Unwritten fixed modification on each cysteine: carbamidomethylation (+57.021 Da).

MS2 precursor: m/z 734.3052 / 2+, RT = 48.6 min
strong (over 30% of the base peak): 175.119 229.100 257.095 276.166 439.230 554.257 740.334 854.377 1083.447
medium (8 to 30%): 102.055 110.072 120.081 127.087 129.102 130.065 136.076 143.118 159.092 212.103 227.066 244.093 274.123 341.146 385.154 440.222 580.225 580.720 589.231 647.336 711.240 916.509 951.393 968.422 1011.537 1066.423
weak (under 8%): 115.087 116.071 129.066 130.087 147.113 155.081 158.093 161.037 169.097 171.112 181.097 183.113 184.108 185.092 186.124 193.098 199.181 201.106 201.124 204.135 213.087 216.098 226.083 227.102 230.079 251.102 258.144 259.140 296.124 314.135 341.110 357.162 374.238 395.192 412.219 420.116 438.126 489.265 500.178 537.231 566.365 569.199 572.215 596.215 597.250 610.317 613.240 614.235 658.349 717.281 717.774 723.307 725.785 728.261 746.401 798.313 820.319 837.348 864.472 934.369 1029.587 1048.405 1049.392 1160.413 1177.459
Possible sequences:
- CLQ[Ammonia-loss]DNNWDYTR (prob. 55%)
- CLQDN[Ammonia-loss]NWDYTR (prob. 15%)
Observed mass: 1466.596 Da
Fragment annotation, taking the likeliest candidate:
136.08 imm Y
158.09 y1-17
159.09 imm W
175.12 y1
227.07 int(Q[Ammonia-loss]D)
259.14 y2-17
274.12 b2
276.17 y2
341.11 int(Q[Ammonia-loss]DN)
357.16 a3
385.15 b3
439.23 y3
500.18 b4
537.23 y4-17
554.26 y4
589.23 y9-17^2+
596.22 b5-18
711.24 b6-17
723.31 y5-17
725.79 precursor-17^2+
728.26 b6
740.33 y5
837.35 y6-17
854.38 y6
951.39 y7-17
968.42 y7
1066.42 y8-17
1083.45 y8
1177.46 y9-17

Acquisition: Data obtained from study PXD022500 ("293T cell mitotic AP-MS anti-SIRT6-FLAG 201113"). Source species: Homo sapiens. Sample conditions: strain: HEK293T; material: cells; treatment: paclitaxel (mitotic arrest); time: mitosis; medium: DMEM with 10% fetal bovine serum; extract: anti-FLAG immunoprecipitation, in-gel digest. Digestion of the proteins employed trypsin. The mass spectrometer used was Q Exactive HF, with HCD as the fragmentation method.